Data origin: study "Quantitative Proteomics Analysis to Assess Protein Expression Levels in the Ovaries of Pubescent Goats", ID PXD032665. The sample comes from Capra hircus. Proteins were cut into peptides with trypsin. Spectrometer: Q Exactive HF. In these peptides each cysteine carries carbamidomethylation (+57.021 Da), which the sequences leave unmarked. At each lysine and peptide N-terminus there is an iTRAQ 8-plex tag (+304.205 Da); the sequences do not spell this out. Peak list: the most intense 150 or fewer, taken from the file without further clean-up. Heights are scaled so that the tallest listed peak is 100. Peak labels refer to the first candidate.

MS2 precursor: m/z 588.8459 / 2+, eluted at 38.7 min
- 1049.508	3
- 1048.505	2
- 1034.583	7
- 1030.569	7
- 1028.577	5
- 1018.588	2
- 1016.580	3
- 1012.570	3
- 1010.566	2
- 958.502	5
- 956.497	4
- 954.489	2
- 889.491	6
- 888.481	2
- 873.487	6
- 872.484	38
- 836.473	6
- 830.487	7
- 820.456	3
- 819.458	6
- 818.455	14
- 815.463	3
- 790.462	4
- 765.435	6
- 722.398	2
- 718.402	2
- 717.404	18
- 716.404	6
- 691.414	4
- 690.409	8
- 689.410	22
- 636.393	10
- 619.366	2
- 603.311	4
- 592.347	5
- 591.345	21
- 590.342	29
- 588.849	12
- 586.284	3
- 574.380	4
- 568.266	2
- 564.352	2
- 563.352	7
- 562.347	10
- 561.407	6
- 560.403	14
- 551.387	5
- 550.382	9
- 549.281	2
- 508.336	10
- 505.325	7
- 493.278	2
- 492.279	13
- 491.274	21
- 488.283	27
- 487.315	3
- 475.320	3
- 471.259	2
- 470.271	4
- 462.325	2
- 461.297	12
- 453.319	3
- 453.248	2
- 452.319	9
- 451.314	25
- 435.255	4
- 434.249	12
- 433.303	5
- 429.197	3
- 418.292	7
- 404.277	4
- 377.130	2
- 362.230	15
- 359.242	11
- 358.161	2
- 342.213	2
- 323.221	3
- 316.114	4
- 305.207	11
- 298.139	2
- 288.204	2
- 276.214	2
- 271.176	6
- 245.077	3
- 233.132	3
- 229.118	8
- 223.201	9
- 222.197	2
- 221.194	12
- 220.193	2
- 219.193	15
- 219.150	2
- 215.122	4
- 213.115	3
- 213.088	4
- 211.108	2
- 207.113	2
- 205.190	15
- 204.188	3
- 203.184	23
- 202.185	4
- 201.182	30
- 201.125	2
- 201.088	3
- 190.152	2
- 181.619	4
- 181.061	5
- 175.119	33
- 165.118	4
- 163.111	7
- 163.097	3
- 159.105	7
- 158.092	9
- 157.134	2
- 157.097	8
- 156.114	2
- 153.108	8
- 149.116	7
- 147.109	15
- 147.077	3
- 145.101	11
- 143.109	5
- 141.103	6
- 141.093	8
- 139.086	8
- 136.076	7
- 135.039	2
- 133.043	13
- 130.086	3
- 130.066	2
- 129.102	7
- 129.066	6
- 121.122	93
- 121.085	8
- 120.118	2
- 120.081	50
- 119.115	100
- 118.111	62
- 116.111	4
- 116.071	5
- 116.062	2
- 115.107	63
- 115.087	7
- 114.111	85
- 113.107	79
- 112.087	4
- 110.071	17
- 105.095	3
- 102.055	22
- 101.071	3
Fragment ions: imm. E 102.055, imm. R-NH3 112.087, reporter ion 113.107, reporter ion 114.111, reporter ion 115.107, reporter ion 116.111, reporter ion 118.111, reporter ion 119.115, reporter ion 120.118, reporter ion 121.122, y(1)-NH3 158.092, y(1) 175.119, y(2)-NH3 271.176, y(2) 288.204, internal-DEA 316.114, y(3)-NH3 342.213, internal-LDE 358.161, y(3) 359.242, b(1) 362.230, internal-LDEA 429.197, a(2) 433.303, b(2) 461.297, y(4)-H2O 470.271, y(4)-NH3 471.259, y(4) 488.283, b(3) 574.380, y(5)-NH3 586.284, p 2+ 588.849, y(5) 603.311, b(4) 689.410, b(4) 13C 690.409, b(4) 13C2 691.414, y(6) 716.404, a(5) 790.462, y(7) 815.463, b(5) 818.455, b(5) 13C 819.458, b(5) 13C2 820.456, b(6) 889.491
Interpretation: GVLDEALR (0.99)
Mods: only the fixed ones | Formula: C44[13C]7H89N14[15N]O16 | Calculated mass: 1175.6817 Da | Explained intensity: 48% | Bonds covered: 7 of 7 | Stretches of unproven order: none